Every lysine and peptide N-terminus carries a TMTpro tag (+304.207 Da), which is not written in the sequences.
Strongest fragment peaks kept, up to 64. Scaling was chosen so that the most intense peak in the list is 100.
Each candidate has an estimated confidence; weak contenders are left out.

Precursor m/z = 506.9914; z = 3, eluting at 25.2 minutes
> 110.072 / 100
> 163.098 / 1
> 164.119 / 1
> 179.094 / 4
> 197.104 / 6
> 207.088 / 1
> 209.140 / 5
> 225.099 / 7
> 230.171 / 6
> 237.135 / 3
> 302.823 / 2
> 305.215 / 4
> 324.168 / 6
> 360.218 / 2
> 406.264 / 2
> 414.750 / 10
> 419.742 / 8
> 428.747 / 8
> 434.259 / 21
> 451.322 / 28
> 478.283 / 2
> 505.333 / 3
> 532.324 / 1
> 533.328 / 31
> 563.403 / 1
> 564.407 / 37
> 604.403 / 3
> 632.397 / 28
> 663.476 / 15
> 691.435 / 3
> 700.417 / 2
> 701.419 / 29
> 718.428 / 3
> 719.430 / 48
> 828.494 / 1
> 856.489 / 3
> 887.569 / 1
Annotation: [(451.322, "y1"), (564.407, "y2"), (663.476, "y3"), (887.569, "y5"), (434.259, "b1"), (533.328, "b2"), (632.397, "b3"), (719.430, "b4"), (856.489, "b5"), (428.747, "b5(2+)"), (478.283, "b6(2+)"), (701.419, "b4-H2O"), (419.742, "b5-H2O(2+)"), (406.264, "a1"), (505.333, "a2"), (604.403, "a3"), (691.435, "a4"), (828.494, "a5"), (197.104, "internal-SH-CO"), (207.088, "internal-SH-H2O"), (209.140, "internal-HV-CO"), (225.099, "internal-SH"), (237.135, "internal-HV"), (324.168, "internal-VSH"), (110.072, "Imm-H"), (305.215, "tag ion")]
Match: EVVSHVIK [99%]
Bonds covered: 7 of 7
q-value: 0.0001
From protein: 4-hydroxyphenylpyruvate dioxygenase (Hpd, P49429)

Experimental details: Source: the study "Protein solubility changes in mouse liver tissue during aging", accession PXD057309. The sample was taken from Mus musculus. Sample conditions: run type: fraction series; material: liver; fraction: 48. The enzyme used for digestion was trypsin. Instrument and fragmentation method: Orbitrap Exploris 480, HCD.